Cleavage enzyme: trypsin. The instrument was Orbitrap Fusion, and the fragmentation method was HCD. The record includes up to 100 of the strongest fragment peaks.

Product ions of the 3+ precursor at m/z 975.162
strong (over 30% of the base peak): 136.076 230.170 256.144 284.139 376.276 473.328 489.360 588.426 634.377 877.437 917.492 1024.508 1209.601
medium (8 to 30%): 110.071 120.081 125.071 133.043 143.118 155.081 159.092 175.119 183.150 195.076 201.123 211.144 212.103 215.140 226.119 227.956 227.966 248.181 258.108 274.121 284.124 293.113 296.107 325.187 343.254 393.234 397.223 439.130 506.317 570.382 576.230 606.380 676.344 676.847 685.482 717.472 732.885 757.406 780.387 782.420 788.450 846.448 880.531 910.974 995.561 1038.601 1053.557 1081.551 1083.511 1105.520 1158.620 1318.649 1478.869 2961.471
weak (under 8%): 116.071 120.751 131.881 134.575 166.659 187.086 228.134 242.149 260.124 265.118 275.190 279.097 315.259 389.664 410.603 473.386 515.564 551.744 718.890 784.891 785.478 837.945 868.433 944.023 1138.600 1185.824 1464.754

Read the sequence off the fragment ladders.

A precursor at m/z 975.162 with charge 3+ means a neutral mass of 2922.464 Da.

The y series goes from the C-terminus, and its starting value is water plus a proton (19.018):
y1 376.276: +357.258 = K(+229.16)
y2 489.360: +113.084 = L/I
y3 588.426: +99.066 = V
y4 717.472: +129.046 = E
y5 880.531: +163.059 = Y
y6 995.561: +115.030 = D
y7 1158.620: +163.059 = Y
y8 1318.649: +160.029 = C(+57.02)
Interval from the last y ion to the full peptide (MH+): 1604.82 = a gap, left open

Starting from a proton (1.007), the b series reads from the N-terminus:
b1 393.234: +392.227 = Y with the terminal +229.16
b2 506.317: +113.083 = L/I
b3 634.377: +128.060 = Q
b5 788.450: +154.073 = a gap consistent with G + P
b6 917.492: +129.042 = E
b8 1209.601: +292.109 = a gap consistent with E + Y

Given the precursor mass, the b ion at 1209.601 and the y ion at 1318.649 break bonds that are 396.23 apart: a gap, left open

Combined: (tmt)-YLQ[gap 154.073]E[gap 292.109][gap 396.23]C(cam)YDYEVLK(tmt). These steps give only the mass of each gap. Mass does not tell L from I, so L stands for either.

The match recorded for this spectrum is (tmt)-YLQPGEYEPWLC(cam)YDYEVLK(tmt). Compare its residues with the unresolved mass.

154.073: PG, 154.074 by calculation
292.109: YE, 292.106 by calculation
396.23: PWL, 396.216 by calculation
Its calculated mass is 2922.456 Da, and the precursor gives 2922.464.

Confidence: firm
Assigned peaks:
- 376.276: y1
- 489.360: y2
- 588.426: y3
- 717.472: y4
- 880.531: y5
- 995.561: y6
- 1158.620: y7
- 1318.649: y8
- 393.234: b1
- 506.317: b2
- 634.377: b3
- 788.450: b5
- 917.492: b6
- 1209.601: b8
- 606.380: a3
- 284.124: internal PGE
- 397.223: internal PWL
- 439.130: internal C(cam)YD
- 576.230: internal PGEYE
- 133.043: Imm-C(cam)
- 136.076: Imm-Y
- 159.092: Imm-W
- 230.170: intact tag